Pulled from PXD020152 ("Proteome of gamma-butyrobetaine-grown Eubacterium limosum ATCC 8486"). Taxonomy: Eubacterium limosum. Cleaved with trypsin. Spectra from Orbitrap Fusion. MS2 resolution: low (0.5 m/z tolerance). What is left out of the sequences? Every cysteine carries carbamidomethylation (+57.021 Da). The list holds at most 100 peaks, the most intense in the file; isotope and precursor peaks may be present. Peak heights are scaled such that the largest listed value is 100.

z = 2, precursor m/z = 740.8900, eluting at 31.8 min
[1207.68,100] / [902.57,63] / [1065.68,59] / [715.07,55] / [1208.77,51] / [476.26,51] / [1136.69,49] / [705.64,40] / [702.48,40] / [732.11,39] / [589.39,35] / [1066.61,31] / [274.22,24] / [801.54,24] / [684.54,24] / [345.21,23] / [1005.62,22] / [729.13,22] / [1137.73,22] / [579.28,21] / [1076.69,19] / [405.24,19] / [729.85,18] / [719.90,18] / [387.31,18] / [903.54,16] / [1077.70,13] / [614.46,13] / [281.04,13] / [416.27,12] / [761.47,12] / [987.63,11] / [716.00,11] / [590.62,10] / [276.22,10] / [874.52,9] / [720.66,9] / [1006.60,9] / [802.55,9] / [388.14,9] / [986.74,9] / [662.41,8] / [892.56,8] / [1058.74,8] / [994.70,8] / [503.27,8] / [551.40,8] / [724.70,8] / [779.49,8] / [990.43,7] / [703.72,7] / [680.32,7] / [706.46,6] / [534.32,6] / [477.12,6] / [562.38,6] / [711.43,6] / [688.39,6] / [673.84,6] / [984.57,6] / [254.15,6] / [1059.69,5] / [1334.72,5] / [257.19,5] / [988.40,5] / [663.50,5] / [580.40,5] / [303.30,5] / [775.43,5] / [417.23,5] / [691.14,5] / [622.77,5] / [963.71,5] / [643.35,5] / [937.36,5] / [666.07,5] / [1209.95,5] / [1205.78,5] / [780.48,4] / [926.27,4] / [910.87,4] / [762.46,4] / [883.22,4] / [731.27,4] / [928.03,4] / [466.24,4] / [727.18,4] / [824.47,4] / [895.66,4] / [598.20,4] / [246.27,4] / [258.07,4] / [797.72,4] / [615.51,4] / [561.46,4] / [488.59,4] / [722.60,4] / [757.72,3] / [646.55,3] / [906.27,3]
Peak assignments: 276.22 = y2, 405.24 = y3, 476.26 = y4, 589.39 = y5, 702.48 = y6, 801.54 = y7, 902.57 = y8, 1065.68 = y9, 1136.69 = y10, 1207.68 = y11, 274.22 = b2, 345.21 = b3, 416.27 = b4, 579.28 = b5, 680.32 = b6, 779.49 = b7, 892.56 = b8, 1005.62 = b9, 1076.69 = b10, 1205.78 = b11, 1334.72 = b12, 387.31 = y3-H2O, 662.41 = b6-H2O, 761.47 = b7-H2O, 874.52 = b8-H2O, 987.63 = b9-H2O, 246.27 = a2, 551.40 = a5, 684.54 = y12++ or y6-H2O, 732.11 = p-H2O++, 477.12 = y4 M+1, 580.40 = b5 M+1, 762.46 = b7-H2O M+1, 780.48 = b7 M+1, 802.55 = y7 M+1, 903.54 = y8 M+1, 1006.60 = b9 M+1, 1066.61 = y9 M+1, 1077.70 = b10 M+1, 1137.73 = y10 M+1, 1208.77 = y11 M+1
Proposed peptide: LCAAYTVLLAEEK - 0.99
Modifications: only the fixed ones; Matched intensity: 66%; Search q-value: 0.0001; Protein match: M18 family aminopeptidase (B2M23_19795, A0AAC9QXN0); Protein positions: 54-66; Protein's organism: Eubacterium limosum; Residues the ladder does not order: L1-C2